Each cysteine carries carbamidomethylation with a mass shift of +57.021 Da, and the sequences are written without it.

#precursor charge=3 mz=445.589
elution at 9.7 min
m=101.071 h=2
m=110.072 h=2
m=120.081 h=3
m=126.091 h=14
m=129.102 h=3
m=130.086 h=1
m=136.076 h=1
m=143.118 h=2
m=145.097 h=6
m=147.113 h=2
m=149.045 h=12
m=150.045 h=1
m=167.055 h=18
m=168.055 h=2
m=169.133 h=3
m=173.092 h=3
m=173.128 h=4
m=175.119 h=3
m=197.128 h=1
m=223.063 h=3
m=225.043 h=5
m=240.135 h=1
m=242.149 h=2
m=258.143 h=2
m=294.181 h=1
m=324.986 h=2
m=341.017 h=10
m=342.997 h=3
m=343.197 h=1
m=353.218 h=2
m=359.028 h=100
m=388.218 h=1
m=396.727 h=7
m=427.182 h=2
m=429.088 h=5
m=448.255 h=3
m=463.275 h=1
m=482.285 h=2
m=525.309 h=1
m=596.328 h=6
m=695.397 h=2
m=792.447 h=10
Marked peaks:
175.119	y1
482.285	y4
596.328	y5
695.397	y6
792.447	y7
396.727	y7++
173.092	b2
343.197	b3
388.218	y7-NH3++
525.309	b5-H2O
145.097	a2
110.072	immonium H
126.091	immonium K(ac)-NH3
143.118	immonium K(ac)
Sequence: TAK[Acetyl]SIPVNAHVR (near certain, 99%)
PTMs: acetylation on K3 | Formula: C58H99N19O17 | Monoisotopic mass: 1333.7466 Da | Share of listed intensity explained: 23% | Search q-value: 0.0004 | Source protein: Uncharacterized protein (SCO2999, Q8CJY0)

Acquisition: Organism of origin: Streptomyces coelicolor. Recorded for this sample: strain: M145; material: mycelium cells; medium: TSB with 50 mM glucose; time: log phase, 2 days. The digesting enzyme was trypsin. MS/MS on Q Exactive HF-X, fragmentation by HCD.